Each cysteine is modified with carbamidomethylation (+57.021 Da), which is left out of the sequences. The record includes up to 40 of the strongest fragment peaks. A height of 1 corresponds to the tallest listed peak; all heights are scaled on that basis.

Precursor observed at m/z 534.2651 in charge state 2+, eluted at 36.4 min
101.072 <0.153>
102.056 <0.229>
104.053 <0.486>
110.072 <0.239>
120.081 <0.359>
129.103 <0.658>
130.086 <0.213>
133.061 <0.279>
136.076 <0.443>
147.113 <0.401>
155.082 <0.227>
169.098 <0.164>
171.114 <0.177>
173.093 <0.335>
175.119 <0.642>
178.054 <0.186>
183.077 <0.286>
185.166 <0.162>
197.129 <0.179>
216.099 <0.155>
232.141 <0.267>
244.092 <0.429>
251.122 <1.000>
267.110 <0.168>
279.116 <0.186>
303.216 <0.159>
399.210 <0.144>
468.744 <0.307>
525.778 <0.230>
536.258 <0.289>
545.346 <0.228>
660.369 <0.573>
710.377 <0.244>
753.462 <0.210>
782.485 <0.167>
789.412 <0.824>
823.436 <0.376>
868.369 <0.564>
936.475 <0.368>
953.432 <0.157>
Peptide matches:
1. MFEDIEKR | very high
Modified residues: none; Calculated monoisotopic mass: 1066.5117 Da; Precursor error: +3.7 ppm; Backbone bonds with an ion: 6 of 7; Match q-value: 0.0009; Measured neutral mass: 1066.516 Da; Residues the ladder does not order: I5-E6
Explained peaks:
* 251.122 = a2
* 789.412 = y6
* 175.119 = y1
* 660.369 = y5
* 104.053 = M immonium
* 936.475 = y7
* 120.081 = F immonium
* 468.744 = y7^2
* 102.056 = E immonium
* 545.346 = y4
* 279.116 = b2
* 303.216 = y2

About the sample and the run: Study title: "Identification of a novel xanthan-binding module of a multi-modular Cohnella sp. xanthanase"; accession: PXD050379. The sample was prepared from Cohnella sp. Experimental condition: strain: 56 VKM B-36720; genome: JAZDQE000000000; material: culture supernatant (secretome); extract: in-gel tryptic digest. enzyme=trypsin. Precursors were fragmented using HCD; instrument: Q Exactive HF.